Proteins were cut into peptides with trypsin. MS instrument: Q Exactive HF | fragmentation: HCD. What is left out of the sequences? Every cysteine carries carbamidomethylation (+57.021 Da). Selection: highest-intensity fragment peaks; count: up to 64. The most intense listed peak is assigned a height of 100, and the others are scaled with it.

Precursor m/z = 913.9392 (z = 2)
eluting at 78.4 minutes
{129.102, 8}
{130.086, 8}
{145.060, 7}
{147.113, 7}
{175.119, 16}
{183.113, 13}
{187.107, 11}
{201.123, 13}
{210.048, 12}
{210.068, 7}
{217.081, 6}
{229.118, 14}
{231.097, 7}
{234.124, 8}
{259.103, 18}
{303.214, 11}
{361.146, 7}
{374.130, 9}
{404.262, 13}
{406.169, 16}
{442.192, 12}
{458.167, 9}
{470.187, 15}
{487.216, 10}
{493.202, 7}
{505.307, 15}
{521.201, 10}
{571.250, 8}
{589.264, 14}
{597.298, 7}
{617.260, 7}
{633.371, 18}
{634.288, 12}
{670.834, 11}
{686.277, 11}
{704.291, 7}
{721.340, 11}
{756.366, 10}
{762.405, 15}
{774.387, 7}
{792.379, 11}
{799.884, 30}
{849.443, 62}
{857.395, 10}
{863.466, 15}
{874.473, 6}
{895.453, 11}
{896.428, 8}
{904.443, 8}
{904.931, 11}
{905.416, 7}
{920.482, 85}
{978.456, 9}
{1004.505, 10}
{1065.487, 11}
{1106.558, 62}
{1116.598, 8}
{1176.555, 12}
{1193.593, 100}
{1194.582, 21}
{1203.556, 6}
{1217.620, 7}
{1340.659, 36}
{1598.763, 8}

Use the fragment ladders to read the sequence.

At charge 2+, a precursor m/z of 913.9392 gives a neutral mass of 1825.864 Da.

Starting from water plus a proton (19.018), the y series reads from the C-terminus:
y1 147.113: +128.095 = K
y2 303.214: +156.101 = R
y3 404.262: +101.048 = T
y4 505.307: +101.045 = T
y5 633.371: +128.064 = Q
y6 762.405: +129.034 = E
y7 849.443: +87.038 = S
y8 920.482: +71.039 = A
y9 1106.558: +186.076 = W
y10 1193.593: +87.035 = S
y11 1340.659: +147.066 = F
y? 1598.763: +258.104 = perhaps E + E
Step from the final y ion to the whole peptide (MH+): 228.11 = perhaps D + L/I, or E + V, or M + P (order unknown)

Series: b; read from: N-terminus; start: a proton (1.007):
b2 229.118: +228.111 = perhaps D + L/I, or E + V, or M + P (order unknown)
b? 487.216: +258.098 = perhaps E + E
b? 634.288: +147.072 = F

Combined: (228.111 Da)(258.098 Da)FSWASEQTTRK. These steps give only the mass of each gap.

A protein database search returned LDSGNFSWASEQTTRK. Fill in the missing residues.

Gap 228.111 -> LD (228.111)
Gap 258.098 -> SGN (258.096)
The whole peptide comes to 1825.859 Da, against 1825.864 measured.

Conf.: 99%
Fragment assignments:
- y1, 147.113
- y2, 303.214
- y3, 404.262
- y4, 505.307
- y5, 633.371
- y6, 762.405
- y7, 849.443
- y8, 920.482
- y9, 1106.558
- y10, 1193.593
- y10++, 597.298
- y11, 1340.659
- y11++, 670.834
- y13++, 756.366
- y14, 1598.763
- y14++, 799.884
- y15++, 857.395
- b2, 229.118
- b5, 487.216
- b6, 634.288
- y1-H2O, 129.102
- y1-NH3, 130.086
- y10-NH3, 1176.555
- b5-NH3, 470.187
- b6-NH3, 617.260
- b7-NH3, 704.291
- a2, 201.123
- precursor-H2O++, 904.931
- precursor-NH3++, 905.416
- int. SG, 145.060
- int. SE, 217.081
- int. SGN, 259.103
- int. DSGN, 374.130